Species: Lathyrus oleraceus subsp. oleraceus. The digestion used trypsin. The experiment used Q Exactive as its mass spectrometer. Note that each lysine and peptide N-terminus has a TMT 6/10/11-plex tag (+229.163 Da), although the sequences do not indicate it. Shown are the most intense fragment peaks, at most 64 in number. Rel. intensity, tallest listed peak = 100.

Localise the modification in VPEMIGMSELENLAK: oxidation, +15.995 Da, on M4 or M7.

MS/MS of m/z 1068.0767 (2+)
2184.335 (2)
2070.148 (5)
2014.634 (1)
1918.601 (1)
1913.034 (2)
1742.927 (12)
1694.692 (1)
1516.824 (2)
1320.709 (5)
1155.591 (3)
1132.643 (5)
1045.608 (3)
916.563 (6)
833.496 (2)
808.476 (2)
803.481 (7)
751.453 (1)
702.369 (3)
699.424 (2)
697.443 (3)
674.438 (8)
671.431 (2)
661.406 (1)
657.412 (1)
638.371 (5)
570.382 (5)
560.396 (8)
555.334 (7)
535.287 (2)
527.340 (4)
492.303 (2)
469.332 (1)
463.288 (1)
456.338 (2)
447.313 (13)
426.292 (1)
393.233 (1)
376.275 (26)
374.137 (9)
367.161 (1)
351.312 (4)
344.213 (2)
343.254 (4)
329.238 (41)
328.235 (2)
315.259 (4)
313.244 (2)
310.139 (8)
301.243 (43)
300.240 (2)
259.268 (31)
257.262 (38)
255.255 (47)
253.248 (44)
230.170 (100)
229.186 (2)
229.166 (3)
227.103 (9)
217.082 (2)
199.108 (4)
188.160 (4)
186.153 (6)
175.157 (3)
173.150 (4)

Agreement with b4 at 702.369 and y10 at 1320.709 is found for M4 but not for M7. M4 bears the modification, and the peptide is VPEM[Oxidation]IGMSELENLAK.

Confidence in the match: 0.99
Assigned peaks: 230.17 [cleaved tag] | 301.24 [a1] | 329.24 [b1] | 376.28 [y1] | 447.31 [y2] | 1742.93 [y14-CH4SO] | 374.14 [internal PEM[Oxidation]] | 674.44 [y4] | 560.40 [y3] | 803.48 [y5] | 555.33 [b3] | 916.56 [y6] | 1132.64 [y8] | 1320.71 [y10] | 638.37 [b4-CH4SO] | 527.34 [a3] | 1155.59 [b9-CH4SO] | 702.37 [b4] | 1045.61 [y7] | 808.48 [b6-CH4SO] | 1516.82 [y12-CH4SO] | 426.29 [b2] | 751.45 [b5-CH4SO] | 657.41 [y4-NH3]